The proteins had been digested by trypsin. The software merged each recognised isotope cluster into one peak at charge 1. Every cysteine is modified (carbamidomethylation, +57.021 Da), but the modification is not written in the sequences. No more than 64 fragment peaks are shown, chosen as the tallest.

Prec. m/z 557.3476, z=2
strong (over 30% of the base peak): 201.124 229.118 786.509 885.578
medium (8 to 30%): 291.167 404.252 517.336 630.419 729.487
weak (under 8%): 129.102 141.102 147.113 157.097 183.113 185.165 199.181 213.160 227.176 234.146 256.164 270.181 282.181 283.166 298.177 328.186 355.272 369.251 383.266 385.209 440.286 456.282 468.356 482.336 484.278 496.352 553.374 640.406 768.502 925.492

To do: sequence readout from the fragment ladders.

With a charge of 2+, the precursor at m/z 557.3476 amounts to 1112.681 Da as a neutral molecule.

Here is the y series, read from the C-terminus and starting from water plus a proton (19.018):
y1 147.113: +128.095 = K
y2 234.146: +87.033 = S
y3 291.167: +57.021 = G
y4 404.252: +113.085 = L/I
y5 517.336: +113.084 = L/I
y6 630.419: +113.083 = L/I
y7 729.487: +99.068 = V
y8 786.509: +57.022 = G
y9 885.578: +99.069 = V
Intact peptide (MH+) less the final y ion: 228.11 = possibly D + L/I, or E + V, or M + P (order not shown)

Stepping through the b ions from the N-terminus, beginning from a proton (1.007):
b2 229.118: +228.111 = possibly D + L/I, or E + V, or M + P (order not shown)
b3 328.186: +99.068 = V
b4 385.209: +57.023 = G
b5 484.278: +99.069 = V

Partial sequence: <gap 228.111>VGVLLLGSK. I and L are not distinguished.

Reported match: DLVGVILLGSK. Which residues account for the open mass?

DL weighs 228.111, for the gap of 228.111.
Peptide mass: 1112.681 Da (calculated).

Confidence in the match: high
Peak labels: y1-18 (129.102) | y1 (147.113) | VG internal (157.097) | LV-28 internal (185.165) | IL-28 internal (199.181) | a2 (201.124) | LV internal (213.160) | IL internal (227.176) | b2 (229.118) | y2 (234.146) | VGV internal (256.164) | LVG internal (270.181) | y3 (291.167) | b3 (328.186) | LVGV internal (369.251) | GVIL internal (383.266) | b4 (385.209) | y4 (404.252) | a5 (456.282) | b5 (484.278) | y5 (517.336) | y6 (630.419) | y7 (729.487) | y8-18 (768.502) | y8 (786.509) | y9 (885.578)